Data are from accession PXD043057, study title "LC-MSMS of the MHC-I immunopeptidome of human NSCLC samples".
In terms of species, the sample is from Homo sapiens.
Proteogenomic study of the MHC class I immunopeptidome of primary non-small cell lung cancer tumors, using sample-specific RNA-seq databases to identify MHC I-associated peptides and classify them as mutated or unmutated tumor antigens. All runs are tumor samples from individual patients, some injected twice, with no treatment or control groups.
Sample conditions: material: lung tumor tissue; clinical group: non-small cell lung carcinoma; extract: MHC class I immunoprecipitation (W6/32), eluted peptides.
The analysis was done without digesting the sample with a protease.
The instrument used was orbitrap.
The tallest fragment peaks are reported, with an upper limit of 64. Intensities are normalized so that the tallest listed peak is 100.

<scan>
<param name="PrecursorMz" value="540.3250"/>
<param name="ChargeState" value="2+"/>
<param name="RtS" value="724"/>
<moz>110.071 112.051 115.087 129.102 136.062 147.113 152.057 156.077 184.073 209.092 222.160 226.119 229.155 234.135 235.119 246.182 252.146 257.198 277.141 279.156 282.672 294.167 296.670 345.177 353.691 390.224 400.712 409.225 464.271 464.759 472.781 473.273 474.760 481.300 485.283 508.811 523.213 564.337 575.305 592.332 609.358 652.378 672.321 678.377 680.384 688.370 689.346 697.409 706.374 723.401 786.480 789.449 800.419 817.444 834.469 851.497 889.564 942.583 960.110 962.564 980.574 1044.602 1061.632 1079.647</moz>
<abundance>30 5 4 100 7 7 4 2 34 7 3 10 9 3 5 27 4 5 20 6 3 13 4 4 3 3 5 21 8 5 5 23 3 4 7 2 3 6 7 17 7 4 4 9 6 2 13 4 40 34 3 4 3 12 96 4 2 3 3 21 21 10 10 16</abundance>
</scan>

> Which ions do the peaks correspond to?
110.071 → imm(H)
229.155 → y2-NH3
246.182 → y2
257.198 → internal-KK
277.141 → b2-NH3
294.167 → b2
296.670 → b5^2+
345.177 → b6-NH3^2+
353.691 → b6^2+
390.224 → b3-NH3
409.225 → b7-NH3^2+
464.271 → b4
472.781 → b8-H2O^2+
473.273 → b8-NH3^2+
564.337 → a5
575.305 → b5-NH3
592.332 → b5
678.377 → a6
688.370 → b6-H2O
689.346 → b6-NH3
706.374 → b6
786.480 → y7
817.444 → b7-NH3
834.469 → b7
942.583 → y8
962.564 → b8
1079.647 → precursor

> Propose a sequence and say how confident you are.
  HRIGQNKKV, probability 0.99

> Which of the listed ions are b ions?
b2, b4, b5, b6, b7 and b8.